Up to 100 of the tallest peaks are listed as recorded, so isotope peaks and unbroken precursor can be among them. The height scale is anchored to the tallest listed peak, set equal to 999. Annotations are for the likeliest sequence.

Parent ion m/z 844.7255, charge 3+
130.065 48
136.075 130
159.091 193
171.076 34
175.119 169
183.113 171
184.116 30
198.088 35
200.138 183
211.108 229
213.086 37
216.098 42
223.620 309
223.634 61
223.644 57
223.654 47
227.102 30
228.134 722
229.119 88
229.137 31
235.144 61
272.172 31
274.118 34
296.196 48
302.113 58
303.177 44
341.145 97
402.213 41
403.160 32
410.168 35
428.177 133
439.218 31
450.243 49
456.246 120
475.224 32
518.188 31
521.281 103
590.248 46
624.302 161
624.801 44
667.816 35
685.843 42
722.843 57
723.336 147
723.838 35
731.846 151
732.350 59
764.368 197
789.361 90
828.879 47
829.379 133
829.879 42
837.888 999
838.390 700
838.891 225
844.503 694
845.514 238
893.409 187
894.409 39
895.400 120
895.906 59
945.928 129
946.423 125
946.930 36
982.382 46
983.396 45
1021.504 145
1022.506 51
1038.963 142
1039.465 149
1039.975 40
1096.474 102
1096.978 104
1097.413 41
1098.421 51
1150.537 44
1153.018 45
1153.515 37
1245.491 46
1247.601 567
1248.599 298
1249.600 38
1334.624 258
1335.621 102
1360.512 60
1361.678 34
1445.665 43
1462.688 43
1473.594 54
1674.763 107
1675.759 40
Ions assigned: 175.119 y1+, 303.177 y2+, 450.243 y3+, 521.281 y4+, 764.368 y6+, 893.409 y7+, 1021.504 y8+, 1150.537 y9+, 1247.601 y10+, 624.302 y10++, 1334.624 y11+, 667.816 y11++, 1462.688 y12+, 731.846 y12++, 789.361 y13++, 1674.763 y14+, 837.888 y14++, 895.400 y15++, 945.928 y16++, 1038.963 y17++, 1096.474 y18++, 1153.018 y19++, 228.134 b2+, 456.246 b4+, 1445.665 y12-NH3+, 722.843 y12-H2O++, 723.336 y12-NH3++, 828.879 y14-H2O++, 829.379 y14-NH3++, 211.108 b2-NH3+, 439.218 b4-NH3+, 200.138 a2+, 198.088 internal-QS-H2O, 213.086 internal-DP, 216.098 internal-QS, 227.102 internal-PE, 229.119 internal-LD, 274.118 internal-DW-CO, 302.113 internal-DW, 341.145 internal-PDQ, 403.160 internal-DWT, 428.177 internal-PDQS, 518.188 internal-DWTD, 159.091 imm(W), 229.137 b2+ iso1, 624.801 y10++ iso1, 723.838 y12-NH3++ iso1, 732.350 y12++ iso1, 829.879 y14-NH3++ iso1, 838.390 y14++ iso1, 838.891 y14++ iso2, 894.409 y7+ iso1, 895.906 y15++ iso1, 946.423 y16++ iso1, 946.930 y16++ iso2, 1022.506 y8+ iso1, 1039.465 y17++ iso1, 1039.975 y17++ iso2, 1096.978 y18++ iso1, 1153.515 y19++ iso1, 1248.599 y10+ iso1, 1249.600 y10+ iso2, 1335.621 y11+ iso1, 1675.759 y14+ iso1
Proposed sequence: LNLDWTDPDQSPEKENEAFQR
Est. probability: 99%
Close rivals: none
Chemical formula: C109H162N30O40
Calculated monoisotopic mass: 2531.1565 Da
Precursor error: -0.7 ppm
Explained intensity: 77%
From protein: Uncharacterized protein (KK1_021003, A0A151UBP9)
Protein positions: 172-192
Taxon: Cajanus cajan
Measured neutral mass: 2531.155 Da

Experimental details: Taxon: Cajanus cajan. The sample: material: leaf. Digestion was done with trypsin. Analysis was carried out on Q Exactive HF.